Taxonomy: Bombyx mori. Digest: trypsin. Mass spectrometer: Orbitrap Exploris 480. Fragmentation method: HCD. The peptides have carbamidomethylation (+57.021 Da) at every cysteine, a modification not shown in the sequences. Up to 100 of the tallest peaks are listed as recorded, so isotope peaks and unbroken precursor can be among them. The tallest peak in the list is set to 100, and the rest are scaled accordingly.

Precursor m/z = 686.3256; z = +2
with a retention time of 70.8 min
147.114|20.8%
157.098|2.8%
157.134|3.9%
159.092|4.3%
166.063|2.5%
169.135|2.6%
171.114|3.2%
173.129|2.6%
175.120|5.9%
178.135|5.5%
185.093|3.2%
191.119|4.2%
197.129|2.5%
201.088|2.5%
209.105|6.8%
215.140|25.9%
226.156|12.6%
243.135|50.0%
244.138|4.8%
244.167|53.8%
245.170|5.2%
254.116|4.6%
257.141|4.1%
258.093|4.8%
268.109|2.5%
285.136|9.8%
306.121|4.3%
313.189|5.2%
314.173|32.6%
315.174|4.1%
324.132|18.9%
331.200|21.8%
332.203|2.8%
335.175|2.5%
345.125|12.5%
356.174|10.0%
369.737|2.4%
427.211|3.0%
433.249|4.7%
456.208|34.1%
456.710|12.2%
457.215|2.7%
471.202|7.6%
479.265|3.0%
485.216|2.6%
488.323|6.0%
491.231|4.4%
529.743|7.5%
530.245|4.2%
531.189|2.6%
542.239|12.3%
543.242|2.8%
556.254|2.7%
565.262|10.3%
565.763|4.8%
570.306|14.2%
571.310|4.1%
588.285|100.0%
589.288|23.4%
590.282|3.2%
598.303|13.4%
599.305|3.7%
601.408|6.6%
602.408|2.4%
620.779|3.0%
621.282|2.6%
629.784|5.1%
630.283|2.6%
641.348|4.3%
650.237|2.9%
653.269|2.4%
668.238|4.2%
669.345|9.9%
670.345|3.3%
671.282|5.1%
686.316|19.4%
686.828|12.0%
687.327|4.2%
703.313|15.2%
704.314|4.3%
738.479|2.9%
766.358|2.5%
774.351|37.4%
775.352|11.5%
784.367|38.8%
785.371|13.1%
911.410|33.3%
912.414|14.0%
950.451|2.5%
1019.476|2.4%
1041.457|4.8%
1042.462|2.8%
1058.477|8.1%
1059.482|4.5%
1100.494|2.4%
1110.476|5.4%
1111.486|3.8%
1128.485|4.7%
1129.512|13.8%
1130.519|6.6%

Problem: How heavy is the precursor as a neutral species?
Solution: Applying (m/z − 1.00728) × 2 yields 1370.637 Da.

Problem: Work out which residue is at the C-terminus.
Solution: Lysine, symbol K.

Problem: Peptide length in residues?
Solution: The peptide has 12 residues.

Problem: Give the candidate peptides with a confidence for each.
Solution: LEAFHADPCSPK [99%]

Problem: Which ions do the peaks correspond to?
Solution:
* 147.114 = y1
* 244.167 = y2
* 331.200 = y3
* 491.231 = y4
* 588.285 = y5
* 703.313 = y6
* 774.351 = y7
* 911.410 = y8
* 456.208 = y8++
* 1058.477 = y9
* 529.743 = y9++
* 1129.512 = y10
* 565.262 = y10++
* 629.784 = y11++
* 243.135 = b2
* 314.173 = b3
* 598.303 = b5
* 669.345 = b6
* 335.175 = b6++
* 784.367 = b7
* 1041.457 = b9
* 1128.485 = b10
* 226.156 = y2-H2O
* 313.189 = y3-H2O
* 556.254 = y10-H2O++
* 620.779 = y11-H2O++
* 766.358 = b7-H2O
* 1110.476 = b10-H2O
* 215.140 = a2
* 570.306 = a5
* 641.348 = a6
* 1100.494 = a10
* 157.098 = int SP-CO
* 185.093 = int SP
* 201.088 = int EA
* 209.105 = int HA
* 257.141 = int FH-CO
* 258.093 = int PC
* 285.136 = int FH
* 324.132 = int HAD
* 345.125 = int PCS
* 356.174 = int AFH
* 427.211 = int AFHA
* 471.202 = int FHAD
* 485.216 = int EAFH
* 244.138 = b2 13C
* 245.170 = y2 13C
* 315.174 = b3 13C
* 332.203 = y3 13C
* 456.710 = y8++ 13C
* 457.215 = y8++ 13C2
* 530.245 = y9++ 13C
* 565.763 = y10++ 13C
* 571.310 = a5 13C
* 589.288 = y5 13C
* 599.305 = b5 13C
* 621.282 = y11-H2O++ 13C
* 630.283 = y11++ 13C
* 670.345 = b6 13C
* 704.314 = y6 13C
* 775.352 = y7 13C
* 785.371 = b7 13C
* 912.414 = y8 13C
* 1042.462 = b9 13C
* 1059.482 = y9 13C
* 1111.486 = b10-H2O 13C
* 1130.519 = y10 13C